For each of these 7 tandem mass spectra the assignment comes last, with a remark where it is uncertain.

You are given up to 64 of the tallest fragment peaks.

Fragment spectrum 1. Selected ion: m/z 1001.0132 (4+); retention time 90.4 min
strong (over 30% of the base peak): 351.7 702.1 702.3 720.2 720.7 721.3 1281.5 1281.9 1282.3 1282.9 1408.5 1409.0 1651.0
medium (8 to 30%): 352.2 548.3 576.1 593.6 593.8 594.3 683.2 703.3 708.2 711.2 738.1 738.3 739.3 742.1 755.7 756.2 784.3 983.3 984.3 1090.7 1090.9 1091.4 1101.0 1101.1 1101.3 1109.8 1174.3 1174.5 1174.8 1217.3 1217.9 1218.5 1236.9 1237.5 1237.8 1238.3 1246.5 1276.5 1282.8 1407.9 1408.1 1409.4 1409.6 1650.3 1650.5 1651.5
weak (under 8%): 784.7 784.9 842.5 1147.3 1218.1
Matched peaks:
548.3 → y(2) +PK[TMTpro]
702.3 → y(4) +PG
351.7 → y(4)++
593.6 → y(10)++
720.2 → y(13)++ +PGV
784.3 → y(15)++ +GA
1090.7 → y(30)+++
738.1 → b(13)++
1174.8 → b(19)++
1218.5 → b(20)++ +S
1246.5 → b(21)++ +G
1281.9 → b(22)++ +A
1408.5 → b(25)++ +PGV
1650.5 → b(31)++
1101.1 → b(18)-H2O++
1237.8 → b(21)-H2O++
755.7 → y(14)++ or y(5)-H2O
703.3 → y(4) 13C
Call: [TMTpro]-AGVEAAAEVAATEIK[Glutaryl]MEEESGAPGVPSGNGAPGPK[TMTpro]
Reliability: 0.40
Observed mass: 4000.024 Da

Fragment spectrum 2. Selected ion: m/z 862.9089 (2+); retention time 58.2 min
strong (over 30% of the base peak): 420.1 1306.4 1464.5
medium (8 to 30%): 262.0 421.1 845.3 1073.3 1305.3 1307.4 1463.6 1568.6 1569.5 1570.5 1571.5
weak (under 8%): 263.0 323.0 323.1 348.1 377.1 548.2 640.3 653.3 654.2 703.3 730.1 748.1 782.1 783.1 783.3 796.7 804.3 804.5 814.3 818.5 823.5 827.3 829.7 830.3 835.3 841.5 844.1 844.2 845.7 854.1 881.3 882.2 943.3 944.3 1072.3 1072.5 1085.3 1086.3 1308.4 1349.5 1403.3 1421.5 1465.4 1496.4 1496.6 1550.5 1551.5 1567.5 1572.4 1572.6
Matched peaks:
262.0 → y(2) +SR
377.1 → y(3) +D
782.1 → y(6) +EFE
881.3 → y(7) +V
1085.3 → y(9) +GF
1305.3 → y(11) +GY
420.1 → b(1) +[TMTpro]-N[Deamidated]
640.3 → b(3) +GY
844.2 → b(5) +GF
943.3 → b(6) +V
1072.5 → b(7) +E
1463.6 → b(10) +FED
1550.5 → b(11) +S
827.3 → b(5)-NH3
421.1 → b(1) 13C
1551.5 → b(11) 13C
Call: [TMTpro]-N[Deamidated]GYGFVEFEDSR
Reliability: 0.98
Modified residues: a TMTpro tag on the N-terminus and deamidation on N1
Calculated monoisotopic mass: 1723.8014 Da
Error: +1.1 ppm
Bond coverage: 8 of 11
Observed mass: 1723.803 Da
Order not shown by the fragments: G2-Y3, G4-F5, F8-E9

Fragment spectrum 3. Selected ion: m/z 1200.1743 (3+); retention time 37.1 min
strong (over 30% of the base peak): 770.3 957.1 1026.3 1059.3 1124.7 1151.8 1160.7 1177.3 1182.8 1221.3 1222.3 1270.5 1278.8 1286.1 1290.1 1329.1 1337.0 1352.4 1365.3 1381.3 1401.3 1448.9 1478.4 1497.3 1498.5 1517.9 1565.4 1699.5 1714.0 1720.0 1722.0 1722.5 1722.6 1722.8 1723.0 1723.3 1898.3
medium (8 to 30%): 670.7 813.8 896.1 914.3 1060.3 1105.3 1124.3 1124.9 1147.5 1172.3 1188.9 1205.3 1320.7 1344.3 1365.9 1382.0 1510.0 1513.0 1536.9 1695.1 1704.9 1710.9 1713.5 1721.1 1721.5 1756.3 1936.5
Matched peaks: none made
Call: no confident match
Observed mass: 3597.501 Da

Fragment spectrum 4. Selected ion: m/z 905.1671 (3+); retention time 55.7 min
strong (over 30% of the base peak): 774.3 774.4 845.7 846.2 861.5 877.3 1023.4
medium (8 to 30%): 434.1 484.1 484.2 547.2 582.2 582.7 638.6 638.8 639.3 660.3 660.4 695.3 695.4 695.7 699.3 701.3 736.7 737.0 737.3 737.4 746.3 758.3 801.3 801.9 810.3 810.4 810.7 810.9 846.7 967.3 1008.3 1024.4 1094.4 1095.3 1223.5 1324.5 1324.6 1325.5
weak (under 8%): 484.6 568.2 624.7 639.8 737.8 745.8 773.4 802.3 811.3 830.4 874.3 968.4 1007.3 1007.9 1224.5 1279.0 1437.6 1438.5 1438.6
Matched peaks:
699.3 → y(5)
1023.4 → y(8) +PLN
1094.4 → y(9) +A
1223.5 → y(10) +E
1324.6 → y(11) +T
1437.6 → y(12) +L
874.3 → y(15)++ +PVL
1007.3 → y(17)++ +EH
701.3 → b(4)
830.4 → b(5) +E
484.2 → b(6)++ +H
638.8 → b(9)++ +PVL
695.4 → b(10)++ +L
746.3 → b(11)++ +T
810.7 → b(12)++ +E
846.2 → b(13)++ +A
1008.3 → b(16)++ +PLN
737.0 → b(11)-H2O++
1024.4 → y(8) 13C
1095.3 → y(9) 13C
1224.5 → y(10) 13C
1325.5 → y(11) 13C
1438.5 → y(12) 13C
Call: [TMTpro]-VAPEEHPVLLTEAPLNPK[Glutaryl]ANR
Reliability: 0.85
Modified residues: a TMTpro tag on the N-terminus and glutarylation on K18
Calculated monoisotopic mass: 2712.4771 Da
Error: +0.9 ppm
Bond coverage: 9 of 20
Observed mass: 2712.479 Da
Order not shown by the fragments: V1-E4, P7-L9, P14-N16, P17-R21

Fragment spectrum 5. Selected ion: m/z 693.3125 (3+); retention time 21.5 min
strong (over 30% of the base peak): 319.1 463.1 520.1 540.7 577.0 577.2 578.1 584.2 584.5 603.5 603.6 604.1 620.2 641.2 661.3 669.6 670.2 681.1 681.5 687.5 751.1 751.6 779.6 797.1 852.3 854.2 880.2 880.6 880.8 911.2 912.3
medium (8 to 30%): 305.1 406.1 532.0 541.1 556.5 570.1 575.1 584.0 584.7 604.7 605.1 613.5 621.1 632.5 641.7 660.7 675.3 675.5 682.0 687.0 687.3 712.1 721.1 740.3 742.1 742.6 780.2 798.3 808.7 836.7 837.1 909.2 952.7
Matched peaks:
319.1 → y(3) +GSR
406.1 → y(4) +S
463.1 → y(5) +G
520.1 → y(6) +G
577.2 → y(7) +G
740.3 → y(8) +Y
797.1 → y(9) +G
854.2 → y(10) +G
911.2 → y(11) +G
556.5 → y(14)++ +GGS
613.5 → y(16)++ +GG
620.2 → b(5)
852.3 → b(7) +S[Dehydrated]Y
909.2 → b(8) +G
540.7 → b(11)++ +GGG
584.2 → b(12)++ +S
641.2 → b(14)++ +GG
669.6 → b(15)++ +G
751.6 → b(16)++ +Y
779.6 → b(17)++ +G
836.7 → b(19)++ +GG
880.8 → b(20)++ +S
952.7 → b(22)++ +GS
575.1 → b(12)-H2O++
660.7 → b(15)-H2O++
687.5 → p-H2O+++
578.1 → y(7) 13C
621.1 → b(5) 13C
798.3 → y(9) 13C
912.3 → y(11) 13C
Call: [TMTpro]-GGSGGS[Dehydrated]YGGGGSGGGYGGGSGSR
Reliability: 0.55
Runners-up: [TMTpro]-GGS[Dehydrated]GGSYGGGGSGGGYGGGSGSR (0.20); [TMTpro]-GGSGGSYGGGGS[Dehydrated]GGGYGGGSGSR (0.05)
Too few site-determining ions to place the modification firmly.
Observed mass: 2076.916 Da

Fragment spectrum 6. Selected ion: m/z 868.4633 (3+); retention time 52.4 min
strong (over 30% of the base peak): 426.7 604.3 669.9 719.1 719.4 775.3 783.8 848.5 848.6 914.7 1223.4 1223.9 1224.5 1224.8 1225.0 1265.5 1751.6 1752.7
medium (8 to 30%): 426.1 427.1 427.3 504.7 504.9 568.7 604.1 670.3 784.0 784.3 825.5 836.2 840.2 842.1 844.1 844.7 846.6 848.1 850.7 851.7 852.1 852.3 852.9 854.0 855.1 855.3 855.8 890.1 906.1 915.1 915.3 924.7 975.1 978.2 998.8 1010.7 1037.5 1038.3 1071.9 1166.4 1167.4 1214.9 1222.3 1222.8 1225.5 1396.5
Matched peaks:
775.3 → y(7)
890.1 → y(8) +D
1037.5 → y(9) +F
1166.4 → y(10) +E
1265.5 → y(11) +V
1396.5 → y(12) +M
848.1 → y(15)++ +VQA
1751.6 → y(16) +G
852.3 → b(2) +[TMTpro]-K[TMTpro]N[Deamidated]
426.7 → b(2)++
504.7 → b(4)++ +GV
568.7 → b(5)++ +Q
604.3 → b(6)++ +A
669.9 → b(7)++ +M
719.1 → b(8)++ +V
783.8 → b(9)++ +E
914.7 → b(11)++ +FD
1071.9 → b(14)++ +SVQ
1214.9 → b(17)++ +SAQ
848.6 → b(10)-H2O++
906.1 → b(11)-H2O++
1038.3 → y(9) 13C
1167.4 → y(10) 13C
1752.7 → y(16) 13C
Call: [TMTpro]-K[TMTpro]N[Deamidated]GVQAMVEFDSVQSAQR
Reliability: 0.98
Modified residues: a TMTpro tag on the N-terminus, a TMTpro tag on K1 and deamidation on N2
Calculated monoisotopic mass: 2602.3670 Da
Error: +0.4 ppm
Bond coverage: 12 of 17
Observed mass: 2602.368 Da
Order not shown by the fragments: K1-N2, S12-Q14, S15-Q17

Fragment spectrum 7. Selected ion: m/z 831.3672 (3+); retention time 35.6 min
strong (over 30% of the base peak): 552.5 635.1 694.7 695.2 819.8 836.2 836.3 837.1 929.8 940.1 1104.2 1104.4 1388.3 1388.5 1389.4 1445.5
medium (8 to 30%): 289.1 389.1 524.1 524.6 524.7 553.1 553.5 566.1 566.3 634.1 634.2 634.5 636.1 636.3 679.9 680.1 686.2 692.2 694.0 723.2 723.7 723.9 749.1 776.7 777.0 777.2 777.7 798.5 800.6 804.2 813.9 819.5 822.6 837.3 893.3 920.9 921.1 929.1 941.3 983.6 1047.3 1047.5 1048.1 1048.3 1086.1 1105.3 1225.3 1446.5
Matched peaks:
289.1 → y(3) +GGR
635.1 → y(7)
692.2 → y(8) +G
749.1 → y(9) +G
836.2 → y(10) +S
893.3 → y(11) +G
1047.3 → y(13) +PG
524.6 → y(13)++
1104.2 → y(14) +G
552.5 → y(14)++
634.1 → y(15)++ +Y
776.7 → y(19)++
680.1 → b(4)
777.2 → b(5) +P
940.1 → b(6) +Y
1225.3 → b(10)
1388.3 → b(11) +Y
694.7 → b(11)++
1445.5 → b(12) +G
723.2 → b(12)++
800.6 → b(14)++ +PG
929.8 → b(18)++
819.8 → b(15)-H2O++
566.1 → y(6) or b(2)
636.1 → y(7) 13C
941.3 → b(6) 13C
1446.5 → b(12) 13C
Call: [TMTpro]-NM[Oxidation]GGPYGGGNYGPGGSGGS[Dehydrated]GGYGGR
Reliability: 0.75
Runners-up: [TMTpro]-NM[Oxidation]GGPYGGGNYGPGGS[Dehydrated]GGSGGYGGR (0.05)
Too few site-determining ions to place the modification firmly.
Observed mass: 2491.080 Da

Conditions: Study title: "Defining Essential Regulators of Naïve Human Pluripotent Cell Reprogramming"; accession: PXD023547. The analysed material came from Homo sapiens. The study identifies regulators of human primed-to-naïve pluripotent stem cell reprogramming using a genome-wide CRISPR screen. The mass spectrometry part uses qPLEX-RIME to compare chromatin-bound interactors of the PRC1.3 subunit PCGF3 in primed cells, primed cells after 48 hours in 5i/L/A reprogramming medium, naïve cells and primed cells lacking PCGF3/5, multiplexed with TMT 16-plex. Conditions of this sample: material: pluripotent stem cell chromatin; extract: anti-PCGF3+5 chromatin immunoprecipitation (RIME). Proteolysis: trypsin. MS2 spectra: CID, acquired on Orbitrap Fusion Lumos. Fragment masses are of low resolution, good to about 0.5 m/z.